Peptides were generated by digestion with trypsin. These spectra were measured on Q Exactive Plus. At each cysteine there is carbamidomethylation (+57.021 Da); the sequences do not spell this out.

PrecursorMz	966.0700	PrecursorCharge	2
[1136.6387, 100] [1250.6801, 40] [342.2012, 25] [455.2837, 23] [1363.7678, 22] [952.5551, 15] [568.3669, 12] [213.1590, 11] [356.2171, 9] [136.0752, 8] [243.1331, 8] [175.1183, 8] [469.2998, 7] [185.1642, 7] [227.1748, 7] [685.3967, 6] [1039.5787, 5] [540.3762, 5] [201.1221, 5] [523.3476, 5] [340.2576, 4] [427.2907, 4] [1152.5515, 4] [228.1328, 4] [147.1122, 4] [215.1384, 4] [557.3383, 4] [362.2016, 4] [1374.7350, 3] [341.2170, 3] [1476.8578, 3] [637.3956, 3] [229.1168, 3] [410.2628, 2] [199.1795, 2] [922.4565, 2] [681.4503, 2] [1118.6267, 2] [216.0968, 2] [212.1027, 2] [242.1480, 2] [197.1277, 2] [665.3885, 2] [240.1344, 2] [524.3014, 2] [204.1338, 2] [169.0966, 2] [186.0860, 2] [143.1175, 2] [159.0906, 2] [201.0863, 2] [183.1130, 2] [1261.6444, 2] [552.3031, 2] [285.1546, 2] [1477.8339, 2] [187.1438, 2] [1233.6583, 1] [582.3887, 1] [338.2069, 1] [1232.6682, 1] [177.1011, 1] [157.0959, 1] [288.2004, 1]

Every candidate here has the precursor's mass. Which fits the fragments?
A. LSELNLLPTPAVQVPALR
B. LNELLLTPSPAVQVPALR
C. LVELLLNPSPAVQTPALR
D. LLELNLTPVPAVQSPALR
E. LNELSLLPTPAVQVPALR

LVELLLNPSPAVQTPALR, labeled C. Counting the matched b and y ions gives 3 for A, 3 for B, 15 for C, 5 for D and 3 for E.

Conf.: 0.99
Interpreted peaks:
1136.64  y11
1250.68  y12
342.20  b3
455.28  b4
1363.77  y13
952.56  y9
568.37  b5
213.16  b2
356.22  int(ELL)
243.13  int(EL)
175.12  y1
469.30  int(ELLL)
185.16  a2
227.17  int(LL)
685.40  y6
1039.58  y10
540.38  a5
201.12  int(VE-CO)
340.26  int(LLL)
427.29  a4
228.13  int(LN)
215.14  int(EL-CO)
557.34  y5
341.22  int(LLN)
1476.86  y14
229.12  int(VE)
199.18  int(LL-CO)
681.45  b6
1118.63  y11-H2O
212.10  int(NP)
169.10  int(PA)
1233.66  y12-NH3
338.21  int(ELL-H2O)
1232.67  y12-H2O
288.20  y2